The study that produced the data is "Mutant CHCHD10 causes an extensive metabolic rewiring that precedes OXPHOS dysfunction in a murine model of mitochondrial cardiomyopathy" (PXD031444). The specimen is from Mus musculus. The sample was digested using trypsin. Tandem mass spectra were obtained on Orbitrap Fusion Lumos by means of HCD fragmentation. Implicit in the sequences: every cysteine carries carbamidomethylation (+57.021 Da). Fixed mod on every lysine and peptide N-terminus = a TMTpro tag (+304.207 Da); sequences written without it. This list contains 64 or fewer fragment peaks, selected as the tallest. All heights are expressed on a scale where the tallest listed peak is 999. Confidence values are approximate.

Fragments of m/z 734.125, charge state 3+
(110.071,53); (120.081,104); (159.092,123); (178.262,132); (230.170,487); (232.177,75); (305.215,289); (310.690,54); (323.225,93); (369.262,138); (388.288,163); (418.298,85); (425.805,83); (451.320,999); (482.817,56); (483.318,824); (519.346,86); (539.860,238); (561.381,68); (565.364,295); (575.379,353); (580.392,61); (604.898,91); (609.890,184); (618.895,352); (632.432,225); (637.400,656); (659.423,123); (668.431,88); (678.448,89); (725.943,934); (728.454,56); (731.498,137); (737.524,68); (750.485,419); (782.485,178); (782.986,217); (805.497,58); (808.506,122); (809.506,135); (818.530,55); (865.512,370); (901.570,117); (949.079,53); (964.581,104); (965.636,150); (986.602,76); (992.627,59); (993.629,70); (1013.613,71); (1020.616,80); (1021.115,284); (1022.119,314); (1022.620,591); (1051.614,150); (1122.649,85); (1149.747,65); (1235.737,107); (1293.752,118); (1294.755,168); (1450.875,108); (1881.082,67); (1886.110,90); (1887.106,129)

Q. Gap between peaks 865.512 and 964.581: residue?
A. The match is valine (V): gap 99.069, residue mass 99.068.

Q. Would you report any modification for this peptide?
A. Modifications to report: none.

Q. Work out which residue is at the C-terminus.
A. Lysine, symbol K.

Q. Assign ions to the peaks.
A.
159.09: imm. W
305.22: intact tag
310.69: y2-NH3^2
369.26: b1^2
425.81: b2^2
451.32: y1
483.32: b3^2
539.86: b4^2
575.38: b5^2
609.89: b6-H2O^2
618.90: b6^2
637.40: y2
659.42: b7-H2O^2
668.43: b7^2
725.94: b8^2
728.45: precursor-NH3^3
737.52: b1
750.49: y3
782.49: b9^2
782.99: b9^2 iso1
865.51: y4
964.58: y5
965.64: b3
1051.61: y6
1122.65: y7
1149.75: b5
1235.74: y8
1450.88: b8

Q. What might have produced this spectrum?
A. KLDLASVDLWK (confidence 99%)